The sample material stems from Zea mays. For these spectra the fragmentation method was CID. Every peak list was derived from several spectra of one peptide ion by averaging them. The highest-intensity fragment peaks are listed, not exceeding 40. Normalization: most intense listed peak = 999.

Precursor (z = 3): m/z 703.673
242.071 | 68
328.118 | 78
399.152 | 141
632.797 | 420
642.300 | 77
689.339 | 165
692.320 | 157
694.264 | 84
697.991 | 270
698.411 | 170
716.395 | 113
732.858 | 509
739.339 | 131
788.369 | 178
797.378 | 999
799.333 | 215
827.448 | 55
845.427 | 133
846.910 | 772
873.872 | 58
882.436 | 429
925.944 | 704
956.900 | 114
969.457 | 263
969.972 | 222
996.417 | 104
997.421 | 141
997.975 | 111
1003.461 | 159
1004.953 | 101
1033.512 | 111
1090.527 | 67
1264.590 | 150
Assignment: NGSSAVESISSGSTEDALNKR
Reliability: 99%
Modifications: none; Explained intensity: 77%; Bonds covered: 13 of 20; Order not fixed by the main ion series: S13-T14, D16-R21
What each peak is:
716.395: y6
845.427: y7
1033.512: y9
1090.527: y10
632.797: y12++
689.339: y13++
732.858: y14++
797.378: y15++
846.910: y16++
882.436: y17++
925.944: y18++
969.457: y19++
997.975: y20++
788.369: y15-H2O++
242.071: b3-NH3
328.118: b4-H2O
399.152: b5-H2O
697.991: precursor-NH3+++
969.972: y19++ 13C